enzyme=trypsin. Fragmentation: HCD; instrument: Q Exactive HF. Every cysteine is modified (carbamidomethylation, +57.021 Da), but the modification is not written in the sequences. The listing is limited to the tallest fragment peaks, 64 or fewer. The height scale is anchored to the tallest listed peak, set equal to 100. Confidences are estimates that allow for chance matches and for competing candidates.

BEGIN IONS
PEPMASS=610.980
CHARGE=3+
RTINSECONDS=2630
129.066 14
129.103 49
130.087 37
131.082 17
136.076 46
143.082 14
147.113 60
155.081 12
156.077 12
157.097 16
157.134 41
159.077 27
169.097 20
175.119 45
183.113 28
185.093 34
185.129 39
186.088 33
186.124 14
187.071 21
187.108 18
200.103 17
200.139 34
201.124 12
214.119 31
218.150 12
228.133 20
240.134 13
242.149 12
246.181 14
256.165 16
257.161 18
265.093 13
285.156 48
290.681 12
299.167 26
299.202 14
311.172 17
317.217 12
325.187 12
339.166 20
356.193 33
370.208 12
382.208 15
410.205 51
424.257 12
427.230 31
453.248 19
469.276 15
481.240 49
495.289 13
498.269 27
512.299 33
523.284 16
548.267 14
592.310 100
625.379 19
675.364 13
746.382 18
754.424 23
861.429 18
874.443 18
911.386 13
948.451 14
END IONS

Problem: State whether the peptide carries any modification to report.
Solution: No reportable modification.

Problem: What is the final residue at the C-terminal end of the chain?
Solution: Lysine, K.

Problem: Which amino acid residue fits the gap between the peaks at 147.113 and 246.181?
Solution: The gap comes to 99.068. The residue that fits is valine (V), residue mass 99.068.

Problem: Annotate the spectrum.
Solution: y1 (147.113), y2 (246.181), y3 (317.217), y6 (675.364), y8 (861.429), y9 (948.451), b4 (512.299), b5 (625.379), b6 (754.424), y1-H2O (129.103), y1-NH3 (130.087)

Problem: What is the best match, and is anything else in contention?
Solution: LRNQLEESGEQTEAVK 99%

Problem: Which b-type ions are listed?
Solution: b4, b5 and b6.